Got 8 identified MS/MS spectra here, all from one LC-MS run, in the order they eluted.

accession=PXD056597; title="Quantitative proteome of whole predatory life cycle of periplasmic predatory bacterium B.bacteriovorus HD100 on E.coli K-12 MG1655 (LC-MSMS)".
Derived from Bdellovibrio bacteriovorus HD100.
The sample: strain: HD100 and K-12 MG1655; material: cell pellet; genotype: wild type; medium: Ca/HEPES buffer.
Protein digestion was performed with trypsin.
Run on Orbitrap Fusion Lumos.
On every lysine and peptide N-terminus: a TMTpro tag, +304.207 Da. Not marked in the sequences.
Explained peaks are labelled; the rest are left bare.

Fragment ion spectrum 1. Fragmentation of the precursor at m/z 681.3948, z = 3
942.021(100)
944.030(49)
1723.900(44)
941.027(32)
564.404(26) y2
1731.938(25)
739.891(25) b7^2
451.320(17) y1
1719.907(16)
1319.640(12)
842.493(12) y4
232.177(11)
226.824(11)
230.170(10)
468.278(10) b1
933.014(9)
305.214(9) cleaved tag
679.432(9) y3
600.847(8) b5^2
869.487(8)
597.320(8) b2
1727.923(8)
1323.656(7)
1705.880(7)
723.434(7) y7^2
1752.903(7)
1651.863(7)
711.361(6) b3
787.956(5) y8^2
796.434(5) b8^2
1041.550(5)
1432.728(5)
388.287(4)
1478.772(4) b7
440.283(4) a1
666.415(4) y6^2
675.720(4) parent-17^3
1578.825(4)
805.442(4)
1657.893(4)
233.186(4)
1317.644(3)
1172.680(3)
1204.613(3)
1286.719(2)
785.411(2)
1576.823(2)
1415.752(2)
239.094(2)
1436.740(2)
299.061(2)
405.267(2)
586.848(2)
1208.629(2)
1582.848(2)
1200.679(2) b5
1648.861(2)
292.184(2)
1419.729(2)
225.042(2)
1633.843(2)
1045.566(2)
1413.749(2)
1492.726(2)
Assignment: YENGKYDIK - confident

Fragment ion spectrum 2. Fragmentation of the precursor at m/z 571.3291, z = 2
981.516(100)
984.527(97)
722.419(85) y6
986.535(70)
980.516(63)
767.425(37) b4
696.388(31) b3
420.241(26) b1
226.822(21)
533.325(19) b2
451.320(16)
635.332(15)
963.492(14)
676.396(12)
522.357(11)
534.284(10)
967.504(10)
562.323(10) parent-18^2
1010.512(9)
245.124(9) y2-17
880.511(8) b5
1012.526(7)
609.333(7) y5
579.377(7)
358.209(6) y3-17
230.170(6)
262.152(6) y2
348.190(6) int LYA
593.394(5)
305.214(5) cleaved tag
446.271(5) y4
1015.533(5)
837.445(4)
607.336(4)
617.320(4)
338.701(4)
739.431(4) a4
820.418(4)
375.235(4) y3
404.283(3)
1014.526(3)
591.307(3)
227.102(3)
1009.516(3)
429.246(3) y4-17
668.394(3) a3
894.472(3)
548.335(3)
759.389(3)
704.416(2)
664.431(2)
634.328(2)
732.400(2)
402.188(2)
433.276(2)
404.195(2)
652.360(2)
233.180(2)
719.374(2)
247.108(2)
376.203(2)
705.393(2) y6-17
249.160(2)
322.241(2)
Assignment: DLYALSR - confident

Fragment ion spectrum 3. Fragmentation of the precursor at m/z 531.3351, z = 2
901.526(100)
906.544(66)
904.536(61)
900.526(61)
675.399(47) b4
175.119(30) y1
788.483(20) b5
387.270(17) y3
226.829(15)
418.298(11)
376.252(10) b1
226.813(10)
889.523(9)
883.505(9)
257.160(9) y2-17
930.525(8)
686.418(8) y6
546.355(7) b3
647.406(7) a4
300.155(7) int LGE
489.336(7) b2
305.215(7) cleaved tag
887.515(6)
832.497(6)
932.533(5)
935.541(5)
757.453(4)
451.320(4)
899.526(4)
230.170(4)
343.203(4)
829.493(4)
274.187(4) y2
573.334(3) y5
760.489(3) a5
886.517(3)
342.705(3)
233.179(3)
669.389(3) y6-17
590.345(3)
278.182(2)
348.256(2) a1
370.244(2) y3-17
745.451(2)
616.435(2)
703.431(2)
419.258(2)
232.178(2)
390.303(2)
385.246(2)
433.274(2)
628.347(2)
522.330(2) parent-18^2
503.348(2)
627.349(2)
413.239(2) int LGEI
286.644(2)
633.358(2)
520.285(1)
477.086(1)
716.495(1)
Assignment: ALGEIVR - confident

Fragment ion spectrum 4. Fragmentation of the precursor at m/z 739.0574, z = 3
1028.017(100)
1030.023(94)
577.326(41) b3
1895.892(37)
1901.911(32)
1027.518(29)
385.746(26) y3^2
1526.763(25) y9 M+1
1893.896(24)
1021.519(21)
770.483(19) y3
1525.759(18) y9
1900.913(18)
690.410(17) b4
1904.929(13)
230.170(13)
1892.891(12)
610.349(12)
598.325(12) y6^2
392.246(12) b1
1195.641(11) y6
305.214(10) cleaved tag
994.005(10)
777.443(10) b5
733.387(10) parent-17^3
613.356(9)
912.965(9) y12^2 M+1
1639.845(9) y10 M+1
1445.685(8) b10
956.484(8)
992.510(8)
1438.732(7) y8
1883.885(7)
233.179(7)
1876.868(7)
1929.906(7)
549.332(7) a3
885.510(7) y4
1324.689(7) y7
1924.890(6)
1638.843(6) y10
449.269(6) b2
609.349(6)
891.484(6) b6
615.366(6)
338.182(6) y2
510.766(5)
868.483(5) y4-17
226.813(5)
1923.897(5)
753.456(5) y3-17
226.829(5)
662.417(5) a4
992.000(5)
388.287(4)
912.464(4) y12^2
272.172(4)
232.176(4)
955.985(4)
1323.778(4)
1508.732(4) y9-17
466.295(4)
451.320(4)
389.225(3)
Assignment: SGQISNEYFDKYR - confident

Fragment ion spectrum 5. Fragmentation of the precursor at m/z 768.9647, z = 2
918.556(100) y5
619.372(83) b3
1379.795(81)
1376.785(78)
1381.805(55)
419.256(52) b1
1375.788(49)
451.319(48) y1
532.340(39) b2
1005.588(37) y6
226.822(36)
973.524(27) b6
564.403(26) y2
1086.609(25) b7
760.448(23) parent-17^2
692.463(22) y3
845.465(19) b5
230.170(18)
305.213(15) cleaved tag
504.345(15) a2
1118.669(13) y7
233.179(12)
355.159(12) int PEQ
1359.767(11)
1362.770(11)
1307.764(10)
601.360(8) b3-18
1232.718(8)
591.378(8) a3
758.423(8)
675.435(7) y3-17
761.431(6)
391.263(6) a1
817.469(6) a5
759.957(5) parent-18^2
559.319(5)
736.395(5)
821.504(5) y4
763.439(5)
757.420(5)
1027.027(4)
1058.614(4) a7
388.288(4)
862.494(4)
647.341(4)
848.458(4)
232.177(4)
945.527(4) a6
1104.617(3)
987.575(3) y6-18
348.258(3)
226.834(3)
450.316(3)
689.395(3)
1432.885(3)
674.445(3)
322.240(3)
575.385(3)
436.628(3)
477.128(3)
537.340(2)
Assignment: NLSPEQLK - confident

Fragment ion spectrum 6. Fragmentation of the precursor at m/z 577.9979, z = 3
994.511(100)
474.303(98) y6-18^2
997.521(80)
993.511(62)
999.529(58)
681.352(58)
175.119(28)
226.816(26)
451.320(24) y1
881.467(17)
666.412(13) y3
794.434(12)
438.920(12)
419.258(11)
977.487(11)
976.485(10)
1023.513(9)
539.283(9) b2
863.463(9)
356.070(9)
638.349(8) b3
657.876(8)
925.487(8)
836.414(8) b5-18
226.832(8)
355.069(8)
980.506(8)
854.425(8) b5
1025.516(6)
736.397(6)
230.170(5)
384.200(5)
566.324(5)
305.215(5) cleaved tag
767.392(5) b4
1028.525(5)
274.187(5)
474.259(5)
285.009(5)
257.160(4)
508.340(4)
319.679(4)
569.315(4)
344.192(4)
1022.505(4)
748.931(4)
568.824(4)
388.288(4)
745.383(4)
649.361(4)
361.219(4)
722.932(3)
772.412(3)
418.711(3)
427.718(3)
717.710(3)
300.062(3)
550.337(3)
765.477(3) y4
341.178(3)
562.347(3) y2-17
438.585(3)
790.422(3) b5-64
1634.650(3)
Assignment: SM[Oxidation]VESLVSQK - confident
Probably mixed in: NFDLSVR, charge 2, m/z 577.83; its peaks: y1 175.119, y2 274.187, y3 361.219, b2 566.324, b3 681.352, y6 736.397, b4 794.434, b5 881.467

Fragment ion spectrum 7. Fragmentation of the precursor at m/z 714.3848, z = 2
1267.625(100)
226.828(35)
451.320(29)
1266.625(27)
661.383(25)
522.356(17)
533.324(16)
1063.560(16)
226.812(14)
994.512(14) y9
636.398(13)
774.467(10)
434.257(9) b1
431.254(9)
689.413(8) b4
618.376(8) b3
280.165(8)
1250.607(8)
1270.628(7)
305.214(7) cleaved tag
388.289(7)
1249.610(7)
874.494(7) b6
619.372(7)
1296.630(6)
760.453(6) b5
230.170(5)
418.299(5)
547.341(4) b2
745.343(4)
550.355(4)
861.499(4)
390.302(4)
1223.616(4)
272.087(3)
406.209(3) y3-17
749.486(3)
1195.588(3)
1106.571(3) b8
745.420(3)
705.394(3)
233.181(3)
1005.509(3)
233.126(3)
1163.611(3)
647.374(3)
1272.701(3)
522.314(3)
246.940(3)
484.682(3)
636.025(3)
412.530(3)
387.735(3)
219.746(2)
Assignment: ELAAANMTFR - fairly confident

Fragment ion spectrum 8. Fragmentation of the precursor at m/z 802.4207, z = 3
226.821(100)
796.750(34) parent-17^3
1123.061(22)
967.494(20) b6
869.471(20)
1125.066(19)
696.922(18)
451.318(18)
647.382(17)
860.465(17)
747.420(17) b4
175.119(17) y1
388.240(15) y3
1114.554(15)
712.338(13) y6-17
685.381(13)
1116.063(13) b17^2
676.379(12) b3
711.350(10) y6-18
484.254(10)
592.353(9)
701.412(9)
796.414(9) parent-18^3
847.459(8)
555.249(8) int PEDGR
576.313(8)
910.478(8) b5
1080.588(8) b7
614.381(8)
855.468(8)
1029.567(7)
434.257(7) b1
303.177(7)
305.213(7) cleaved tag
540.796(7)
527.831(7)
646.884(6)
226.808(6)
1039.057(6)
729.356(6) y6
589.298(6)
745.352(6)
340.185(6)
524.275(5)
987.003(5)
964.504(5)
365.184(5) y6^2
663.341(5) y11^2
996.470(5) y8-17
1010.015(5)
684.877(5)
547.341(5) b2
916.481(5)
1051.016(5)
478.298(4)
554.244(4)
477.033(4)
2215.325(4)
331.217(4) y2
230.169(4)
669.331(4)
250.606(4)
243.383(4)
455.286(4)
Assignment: ELEAYGIAQIFHPEDGRR - confident